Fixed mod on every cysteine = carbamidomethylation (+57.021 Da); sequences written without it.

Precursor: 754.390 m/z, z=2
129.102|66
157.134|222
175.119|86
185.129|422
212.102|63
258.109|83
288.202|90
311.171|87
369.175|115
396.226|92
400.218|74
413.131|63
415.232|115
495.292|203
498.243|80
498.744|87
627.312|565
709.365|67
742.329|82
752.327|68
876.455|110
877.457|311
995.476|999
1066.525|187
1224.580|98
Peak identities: 129.102 is y1-H2O, 157.134 is a2, 185.129 is b2, 212.102 is internal-NP, 369.175 is internal-PGVD, 415.232 is y4, 495.292 is b6-H2O, 498.243 is y10++, 498.744 is y10++ 13C, 627.312 is y6, 742.329 is y7, 995.476 is y10, 1066.525 is y11, 1224.580 is y13
Likeliest peptide: ALVGTAPGVDPDGNPK (0.90)
Modifications: none; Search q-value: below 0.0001; From protein: Uncharacterized protein (Pden_3039, A1B6H8); Position in protein: 110-125; Neutral mass: 1506.765 Da; Residues whose order the peaks leave open: A1-L2, G4-T5, P7-V9, P11-D12, G13-K16

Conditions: Species: Paracoccus denitrificans PD1222. The sample: strain: PD1222; material: cells; time: mid-exponential phase; extract: SDS lysate, tryptic peptides (SP3). The protease here was trypsin. Acquired on Q Exactive.